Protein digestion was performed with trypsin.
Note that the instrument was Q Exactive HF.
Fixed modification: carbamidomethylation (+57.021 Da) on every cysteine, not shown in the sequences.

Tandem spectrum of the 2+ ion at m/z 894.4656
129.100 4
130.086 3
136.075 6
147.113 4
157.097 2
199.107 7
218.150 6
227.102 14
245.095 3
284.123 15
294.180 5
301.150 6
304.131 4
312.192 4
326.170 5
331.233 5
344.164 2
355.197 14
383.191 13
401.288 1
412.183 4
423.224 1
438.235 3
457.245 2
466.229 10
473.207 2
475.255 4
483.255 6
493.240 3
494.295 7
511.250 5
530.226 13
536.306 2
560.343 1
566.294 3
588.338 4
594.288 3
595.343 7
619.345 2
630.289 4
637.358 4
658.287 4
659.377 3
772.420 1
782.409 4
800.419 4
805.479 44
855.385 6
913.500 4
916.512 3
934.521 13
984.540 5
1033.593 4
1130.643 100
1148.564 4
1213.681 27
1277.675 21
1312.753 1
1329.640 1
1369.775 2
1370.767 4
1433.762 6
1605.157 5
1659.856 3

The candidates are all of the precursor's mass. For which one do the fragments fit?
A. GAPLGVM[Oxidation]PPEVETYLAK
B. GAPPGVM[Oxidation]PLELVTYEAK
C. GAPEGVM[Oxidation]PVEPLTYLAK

Answer: C

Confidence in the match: 0.99
Marked peaks:
* 129.100 = y1-H2O
* 130.086 = y1-NH3
* 136.075 = Y immonium
* 147.113 = y1
* 157.097 = internal-GV
* 199.107 = internal-PE-CO
* 218.150 = y2
* 227.102 = internal-PE
* 245.095 = internal-M[Oxidation]P
* 284.123 = internal-PEG
* 294.180 = internal-PLT-H2O
* 304.131 = internal-GVM[Oxidation]
* 312.192 = internal-PLT
* 326.170 = internal-PVE
* 331.233 = y3
* 344.164 = internal-VM[Oxidation]P
* 383.191 = internal-PEGV
* 412.183 = b5
* 423.224 = internal-PVEP
* 473.207 = internal-M[Oxidation]PVE
* 475.255 = internal-PLTY
* 483.255 = a6
* 493.240 = b6-H2O
* 494.295 = y4
* 511.250 = b6
* 530.226 = internal-PEGVM[Oxidation]
* 536.306 = internal-PVEPL
* 588.338 = internal-PLTYL
* 594.288 = b7-CH4SO
* 595.343 = y5
* 630.289 = a7
* 637.358 = internal-PVEPLT
* 658.287 = b7
* 659.377 = internal-PLTYLA
* 805.479 = y7
* 916.512 = y8-H2O
* 934.521 = y8
* 1033.593 = y9
* 1130.643 = y10
* 1213.681 = y11-CH4SO
* 1277.675 = y11
* 1312.753 = y12-CH4SO
* 1369.775 = y13-CH4SO
* 1433.762 = y13
* 1659.856 = y15